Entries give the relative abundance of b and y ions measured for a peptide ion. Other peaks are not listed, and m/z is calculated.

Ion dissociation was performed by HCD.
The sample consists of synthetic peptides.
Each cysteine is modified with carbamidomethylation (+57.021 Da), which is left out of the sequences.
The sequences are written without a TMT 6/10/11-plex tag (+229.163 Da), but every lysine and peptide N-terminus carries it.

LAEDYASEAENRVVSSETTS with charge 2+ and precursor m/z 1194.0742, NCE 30
343.254 29 b1
414.291 17 b2
543.334 22 b3
611.252 4 y6
658.361 100 b4
710.320 4 y7
789.883 12 b12^2
821.424 16 b5
839.418 12 b13^2
888.952 29 b14^2
892.461 19 b6
932.468 16 b15^2
965.490 5 y9
975.984 9 b16^2
979.493 12 b7
1040.505 56 b17^2
1079.533 37 y10
1091.029 32 b18^2
1108.536 27 b8
1141.553 62 b19^2
1179.573 15 b9
1208.575 9 y11
1279.612 25 y12
1308.616 25 b10
1408.655 7 y13
1495.687 16 y14
1566.724 11 y15
1729.787 38 y16
1776.897 5 b14
1844.814 6 y17

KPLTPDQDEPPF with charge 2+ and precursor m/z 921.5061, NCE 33
166.086 2 y1
263.139 52 y2
360.192 100 y3
555.850 23 b6^2
587.428 47 b1
619.879 4 b7^2
677.393 41 b8^2
684.481 1 b2
741.914 28 b9^2
790.440 12 b10^2
797.565 7 b3
838.967 2 b11^2
898.613 16 b4
944.400 1 y8
1110.692 7 b6
1238.751 2 b7
1353.778 10 b8
1482.820 12 b9

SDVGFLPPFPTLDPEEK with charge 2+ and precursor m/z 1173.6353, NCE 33
317.202 3 b1
376.276 11 y1
432.229 26 b2
505.318 10 y2
531.298 11 b3
579.316 3 y8^2
588.319 21 b4
731.414 100 y4
735.387 73 b5
749.903 21 y11^2
846.441 6 y5
848.472 68 b6
945.524 4 b7
959.525 3 y6
1157.625 16 y8
1189.646 4 b9
1304.694 3 y9
1401.746 6 y10
1498.799 24 y11
1615.857 1 b13

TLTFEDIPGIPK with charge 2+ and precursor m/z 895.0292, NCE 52
331.218 100 b1
376.276 33 y1
444.302 47 b2
473.328 80 y2
545.350 34 b3
643.434 2 y4
692.418 7 b4
821.461 8 b5
936.488 28 b6

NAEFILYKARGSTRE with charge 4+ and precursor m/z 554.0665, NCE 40
148.060 6 y1
304.162 1 y2
344.213 16 b1
378.558 3 y8^3
388.704 2 y7^2
405.209 1 y3
415.250 31 b2
432.912 2 y9^3
470.607 4 y10^3
492.241 2 y4
508.302 4 y11^3
544.293 100 b3
549.263 17 y5
555.668 4 b10^3
557.324 21 y12^3
567.333 6 y8^2
600.339 2 y13^3
603.686 2 b12^3
624.018 8 y14^3
637.368 11 b13^3
648.865 16 y9^2
691.361 75 b4
705.407 21 y10^2
719.429 3 b8^2
761.949 6 y11^2
804.445 20 b5
835.483 8 y12^2
900.004 3 y13^2
917.529 6 b6
935.523 5 y14^2

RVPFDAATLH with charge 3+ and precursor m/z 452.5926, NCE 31
156.077 100 y1
193.639 2 b1^2
269.161 6 y2
370.208 2 y3
386.271 1 b1
422.748 36 b5^2
441.246 2 y4
458.266 10 b6^2
493.785 25 b7^2
512.283 3 y5
544.309 51 b8^2
600.851 17 b9^2
627.310 2 y6
844.488 1 b5
986.562 2 b7
1087.610 4 b8